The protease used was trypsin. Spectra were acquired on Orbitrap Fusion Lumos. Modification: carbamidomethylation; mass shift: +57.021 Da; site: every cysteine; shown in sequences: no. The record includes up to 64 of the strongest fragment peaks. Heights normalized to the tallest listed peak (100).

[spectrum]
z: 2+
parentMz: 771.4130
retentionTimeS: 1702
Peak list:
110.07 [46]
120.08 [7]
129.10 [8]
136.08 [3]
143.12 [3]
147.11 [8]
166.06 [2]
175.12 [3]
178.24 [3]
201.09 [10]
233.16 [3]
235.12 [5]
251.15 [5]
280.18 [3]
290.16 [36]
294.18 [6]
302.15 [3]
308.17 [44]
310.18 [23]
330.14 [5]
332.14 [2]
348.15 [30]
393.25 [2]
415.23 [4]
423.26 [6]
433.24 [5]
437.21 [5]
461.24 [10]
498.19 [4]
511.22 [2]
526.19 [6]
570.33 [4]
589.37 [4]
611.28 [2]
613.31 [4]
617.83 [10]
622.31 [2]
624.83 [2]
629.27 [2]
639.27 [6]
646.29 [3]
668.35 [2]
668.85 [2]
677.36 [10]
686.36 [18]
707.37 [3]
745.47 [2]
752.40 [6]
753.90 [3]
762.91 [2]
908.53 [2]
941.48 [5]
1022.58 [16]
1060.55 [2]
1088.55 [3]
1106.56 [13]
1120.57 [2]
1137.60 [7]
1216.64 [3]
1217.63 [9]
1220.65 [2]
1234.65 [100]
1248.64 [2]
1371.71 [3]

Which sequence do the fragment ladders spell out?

With m/z 771.4130 and charge 2+, the precursor has a neutral mass of 1540.811 Da.

The y ions, taken from the C-terminus, build up from water plus a proton (19.018):
y1 147.11: +128.09 = K
y2 294.18: +147.07 = F
y3 393.25: +99.07 = V
y5 589.37: +196.12 = a gap that fits P + V (order open)
y6 745.47: +156.10 = R
y7 908.53: +163.06 = Y
y8 1022.58: +114.05 = N
y9 1137.60: +115.02 = D
y10 1234.65: +97.05 = P
y11 1371.71: +137.06 = H
The whole peptide (MH+) lies 170.11 above the last y ion, matching a gap that fits A + V, or G + L/I (order open)

b ladder (N-terminus first), start = proton (1.007):
b 308.17: +307.16 = an open gap
b 1248.64: +940.47 = an open gap
Whole peptide (MH+, less water) minus the last b ion: 275.17 = a gap that fits F + K (order open)

What the steps support is [170.11 Da]HPDNYR[196.12 Da]VFK; they leave the rest open.

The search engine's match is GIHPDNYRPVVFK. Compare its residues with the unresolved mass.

Gap 170.11 -> GI (170.106)
Gap 196.12 -> PV (196.121)
Its calculated mass is 1540.815 Da, and the precursor gives 1540.811.

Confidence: near certain
Peak identities:
110.07 immonium H
120.08 immonium F
129.10 y1-H2O
136.08 immonium Y
143.12 a2
147.11 y1
235.12 internal HP
251.15 internal IH
280.18 a3
290.16 b3-H2O
294.18 y2
308.17 b3
393.25 y3
589.37 y5
617.83 y10^2+
624.83 b11^2+
646.29 internal PDNYR
677.36 y11-H2O^2+
686.36 y11^2+
745.47 y6
762.91 parent-NH3^2+
908.53 y7
1022.58 y8
1120.57 y9-NH3
1137.60 y9
1216.64 y10-H2O
1217.63 y10-NH3
1220.65 a11
1234.65 y10
1248.64 b11
1371.71 y11